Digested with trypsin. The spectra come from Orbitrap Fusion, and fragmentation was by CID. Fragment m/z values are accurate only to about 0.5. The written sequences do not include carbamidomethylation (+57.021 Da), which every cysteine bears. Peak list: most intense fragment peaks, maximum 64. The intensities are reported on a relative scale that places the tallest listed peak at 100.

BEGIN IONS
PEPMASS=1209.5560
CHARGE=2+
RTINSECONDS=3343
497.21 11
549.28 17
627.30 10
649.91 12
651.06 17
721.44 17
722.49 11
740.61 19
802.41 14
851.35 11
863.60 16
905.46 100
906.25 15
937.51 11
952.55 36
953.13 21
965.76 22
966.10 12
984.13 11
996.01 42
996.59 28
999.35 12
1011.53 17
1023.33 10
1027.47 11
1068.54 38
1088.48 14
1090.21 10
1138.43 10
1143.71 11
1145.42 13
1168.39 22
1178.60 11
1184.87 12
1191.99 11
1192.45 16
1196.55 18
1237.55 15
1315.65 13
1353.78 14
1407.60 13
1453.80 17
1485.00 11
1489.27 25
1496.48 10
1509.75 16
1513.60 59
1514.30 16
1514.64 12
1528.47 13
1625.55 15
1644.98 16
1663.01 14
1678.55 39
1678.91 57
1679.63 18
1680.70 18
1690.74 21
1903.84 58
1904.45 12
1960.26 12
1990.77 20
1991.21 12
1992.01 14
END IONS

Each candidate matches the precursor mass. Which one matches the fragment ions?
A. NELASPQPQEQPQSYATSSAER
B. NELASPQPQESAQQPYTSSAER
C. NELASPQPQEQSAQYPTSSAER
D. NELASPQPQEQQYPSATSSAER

It is D, NELASPQPQEQQYPSATSSAER.

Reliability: 99%
Matched peaks: 905.46 y9+ | 1513.60 b13+ | 1903.84 y17+ | 1678.91 y15+ | 996.01 y18++ | 1068.54 y10+ | 952.55 y17++ | 1990.77 y18+ | 740.61 b7+ | 1196.55 y11+ | 549.28 y5+ | 721.44 y7+ | 1453.80 y13+ | 497.21 b5-H2O+ | 1178.60 y11-H2O+ | 937.51 a9+